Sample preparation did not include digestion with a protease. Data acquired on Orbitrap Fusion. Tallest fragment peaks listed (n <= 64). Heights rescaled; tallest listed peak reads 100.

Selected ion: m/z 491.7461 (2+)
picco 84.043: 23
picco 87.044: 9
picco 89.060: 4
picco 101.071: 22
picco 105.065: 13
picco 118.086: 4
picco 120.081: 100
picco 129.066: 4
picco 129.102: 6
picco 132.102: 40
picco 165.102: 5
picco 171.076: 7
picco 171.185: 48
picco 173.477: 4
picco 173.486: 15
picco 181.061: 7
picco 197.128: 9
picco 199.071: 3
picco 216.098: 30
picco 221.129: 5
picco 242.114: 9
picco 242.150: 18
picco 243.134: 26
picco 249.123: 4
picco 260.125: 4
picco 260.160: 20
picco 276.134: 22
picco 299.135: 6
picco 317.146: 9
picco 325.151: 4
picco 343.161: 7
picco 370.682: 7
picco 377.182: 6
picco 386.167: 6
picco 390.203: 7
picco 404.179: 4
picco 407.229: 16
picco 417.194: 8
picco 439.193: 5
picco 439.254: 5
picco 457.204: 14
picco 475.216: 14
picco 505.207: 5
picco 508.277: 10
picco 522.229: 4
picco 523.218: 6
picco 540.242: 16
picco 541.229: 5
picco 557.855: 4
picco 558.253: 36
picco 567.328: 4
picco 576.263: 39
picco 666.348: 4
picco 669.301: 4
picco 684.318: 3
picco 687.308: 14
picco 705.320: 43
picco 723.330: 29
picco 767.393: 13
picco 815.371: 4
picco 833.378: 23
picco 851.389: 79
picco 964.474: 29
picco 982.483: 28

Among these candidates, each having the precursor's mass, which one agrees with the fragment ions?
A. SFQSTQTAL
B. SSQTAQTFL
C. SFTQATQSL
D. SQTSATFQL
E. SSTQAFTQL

D (SQTSATFQL). Matches (b and y ions) = 2 for A, 5 for B, 2 for C, 13 for D and 7 for E.

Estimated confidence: very strong
Interpreted peaks: 101.071: imm(Q), 120.081: imm(F), 132.102: y(1), 199.071: b(2)-NH3, 216.098: b(2), 221.129: internal TF-CO, 242.114: internal TSA-H2O, 242.150: y(2)-H2O, 243.134: y(2)-NH3, 249.123: internal TF, 260.125: internal TSA, 260.160: y(2), 276.134: internal FQ, 299.135: b(3)-H2O, 317.146: b(3), 377.182: internal TFQ, 386.167: b(4)-H2O, 390.203: y(3)-NH3, 404.179: b(4), 407.229: y(3), 457.204: b(5)-H2O, 475.216: b(5), 508.277: y(4), 558.253: b(6)-H2O, 576.263: b(6), 666.348: y(6), 705.320: b(7)-H2O, 723.330: b(7), 767.393: y(7), 833.378: b(8)-H2O, 851.389: b(8), 982.483: precursor